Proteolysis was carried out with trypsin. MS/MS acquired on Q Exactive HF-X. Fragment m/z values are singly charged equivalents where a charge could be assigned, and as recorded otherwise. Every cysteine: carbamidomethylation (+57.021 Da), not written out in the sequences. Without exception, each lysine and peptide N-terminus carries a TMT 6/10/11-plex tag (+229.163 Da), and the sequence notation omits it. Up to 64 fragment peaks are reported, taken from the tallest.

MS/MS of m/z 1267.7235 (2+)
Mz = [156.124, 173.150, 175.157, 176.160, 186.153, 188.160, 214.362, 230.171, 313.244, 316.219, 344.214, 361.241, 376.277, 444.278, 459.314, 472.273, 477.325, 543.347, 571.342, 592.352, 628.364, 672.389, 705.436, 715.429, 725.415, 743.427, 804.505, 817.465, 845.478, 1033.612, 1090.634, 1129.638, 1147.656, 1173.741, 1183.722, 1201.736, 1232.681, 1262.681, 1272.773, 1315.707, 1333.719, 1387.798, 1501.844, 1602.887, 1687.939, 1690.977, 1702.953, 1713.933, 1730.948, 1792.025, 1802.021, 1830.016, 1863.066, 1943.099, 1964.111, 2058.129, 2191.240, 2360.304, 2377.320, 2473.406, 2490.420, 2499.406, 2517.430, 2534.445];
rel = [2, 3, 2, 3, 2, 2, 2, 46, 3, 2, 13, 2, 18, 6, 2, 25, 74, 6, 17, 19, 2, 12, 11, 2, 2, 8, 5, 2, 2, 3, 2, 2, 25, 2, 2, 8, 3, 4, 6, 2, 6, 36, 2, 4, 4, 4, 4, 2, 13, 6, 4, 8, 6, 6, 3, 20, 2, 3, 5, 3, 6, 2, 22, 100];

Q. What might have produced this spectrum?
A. NQVTATKADGGTQVIDTK (confidence 0.99)

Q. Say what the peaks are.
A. 376.277 [y1 +K], 477.325 [y2 +T], 592.352 [y3 +D], 705.436 [y4 +I], 804.505 [y5 +V], 1033.612 [y7 +TQ], 1090.634 [y8 +G], 1147.656 [y9 +G], 1262.681 [y10 +D], 1333.719 [y11 +A], 1690.977 [y12 +K], 1792.025 [y13 +T], 1863.066 [y14 +A], 1964.111 [y15 +T], 2191.240 [y17 +QV], 344.214 [b1 +N], 472.273 [b2 +Q], 571.342 [b3 +V], 672.389 [b4 +T], 743.427 [b5 +A], 1201.736 [b7 +TK], 1272.773 [b8 +A], 1387.798 [b9 +D], 1501.844 [b11 +GG], 1602.887 [b12 +T], 1730.948 [b13 +Q], 1830.016 [b14 +V], 1943.099 [b15 +I], 2058.129 [b16 +D], 459.314 [y2-H2O], 1129.638 [y9-H2O], 1315.707 [y11-H2O], 725.415 [b5-H2O], 1183.722 [b7-H2O], 1713.933 [b13-NH3], 316.219 [a1], 444.278 [a2], 543.347 [a3], 715.429 [a5], 1173.741 [a7], 1702.953 [a13], 1802.021 [a14], 2534.445 [p], 230.171 [intact tag]

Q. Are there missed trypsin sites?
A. 1: after K7.

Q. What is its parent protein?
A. Dihydrolipoyl dehydrogenase, mitochondrial (DLD, P09622), residues 160 to 177.

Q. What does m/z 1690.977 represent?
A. m/z 1690.977 is assigned as y12, that is, the last 12 residues (KADGGTQVIDTK), charge 1+.